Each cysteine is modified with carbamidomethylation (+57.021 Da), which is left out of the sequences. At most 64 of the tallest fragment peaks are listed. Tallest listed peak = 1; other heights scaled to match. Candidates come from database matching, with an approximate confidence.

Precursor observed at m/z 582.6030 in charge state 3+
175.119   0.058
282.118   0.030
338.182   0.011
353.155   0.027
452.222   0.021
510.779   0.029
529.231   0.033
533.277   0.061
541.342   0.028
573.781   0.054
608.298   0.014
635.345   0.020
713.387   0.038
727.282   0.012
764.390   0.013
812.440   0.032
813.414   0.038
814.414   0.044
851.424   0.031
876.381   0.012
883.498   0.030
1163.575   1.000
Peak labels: 608.298 -> y5; 764.390 -> y7; 851.424 -> y8; 727.282 -> b7
Peptide: SNMGHAEPASGVCSLTK [strong]
PTMs: only the fixed ones; Backbone bonds with an ion: 4 of 16; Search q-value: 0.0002; Species: Caenorhabditis elegans; Neutral mass: 1744.787 Da

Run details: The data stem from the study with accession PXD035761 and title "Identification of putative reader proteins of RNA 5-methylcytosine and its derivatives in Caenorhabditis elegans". This sample is of Caenorhabditis elegans origin. Whole-worm lysate pulldown with biotinylated modified RNA baits; TCEP reduction, iodoacetamide alkylation, Lys-C/trypsin digestion, C18 desalting; nano RP-LC (50 cm EASY-Spray C18, 4 h gradient) on Q Exactive, DDA top-15 HCD; MaxQuant, iBAQ. The sample: material: whole worm lysate, RNA bait pulldown; time: gravid adult; medium: NGM plates with E. coli HB101. Digestion: trypsin. Measured on Q Exactive. Note that fragments of known charge are reported as if singly charged.